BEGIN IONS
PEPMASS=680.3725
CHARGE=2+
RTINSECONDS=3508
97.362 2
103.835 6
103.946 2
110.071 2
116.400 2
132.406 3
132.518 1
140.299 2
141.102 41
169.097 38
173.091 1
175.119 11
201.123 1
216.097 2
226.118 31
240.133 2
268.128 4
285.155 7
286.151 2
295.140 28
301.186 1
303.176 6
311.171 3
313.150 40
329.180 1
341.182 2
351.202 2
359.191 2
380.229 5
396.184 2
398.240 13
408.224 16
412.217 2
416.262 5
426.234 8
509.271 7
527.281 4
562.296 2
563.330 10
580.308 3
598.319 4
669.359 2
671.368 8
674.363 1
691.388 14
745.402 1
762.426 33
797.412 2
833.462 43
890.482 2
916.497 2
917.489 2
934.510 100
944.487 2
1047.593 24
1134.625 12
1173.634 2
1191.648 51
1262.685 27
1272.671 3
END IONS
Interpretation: PAGSITAAQFLQR
Certainty: high, 99%
Formula: C60H98N18O18; Explained intensity: 93%; Backbone bonds with an ion: 12 of 12; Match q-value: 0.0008; From protein: Probable cytosol aminopeptidase (pepA, A1B0H0); Residues: 471-483; Organism: Paracoccus denitrificans; Observed mass: 1358.730 Da
Fragment ions: 141.102 a2; 169.097 b2; 173.091 int(TA); 175.119 y1; 201.123 int(SI); 216.097 int(AGS); 226.118 b3; 285.155 a4; 286.151 y2-NH3; 295.140 b4-H2O; 303.176 y2; 313.150 b4; 329.180 int(AGSI); 359.191 int(GSIT); 398.240 a5; 408.224 b5-H2O; 416.262 y3; 426.234 b5; 509.271 b6-H2O; 527.281 b6; 563.330 y4; 580.308 b7-H2O; 598.319 b7; 669.359 b8; 671.368 parent-H2O++; 674.363 y5-NH3; 691.388 y5; 745.402 y6-NH3; 762.426 y6; 797.412 b9; 833.462 y7; 916.497 y8-H2O; 917.489 y8-NH3; 934.510 y8; 944.487 b10; 1047.593 y9; 1134.625 y10; 1173.634 y11-H2O; 1191.648 y11; 1262.685 y12

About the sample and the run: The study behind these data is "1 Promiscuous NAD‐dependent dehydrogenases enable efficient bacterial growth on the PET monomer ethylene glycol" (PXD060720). The origin of the sample is Paracoccus denitrificans SD1. Sample conditions: material: cells. Digestion was done with trypsin. Instrument: Orbitrap Exploris 480; fragmentation: HCD.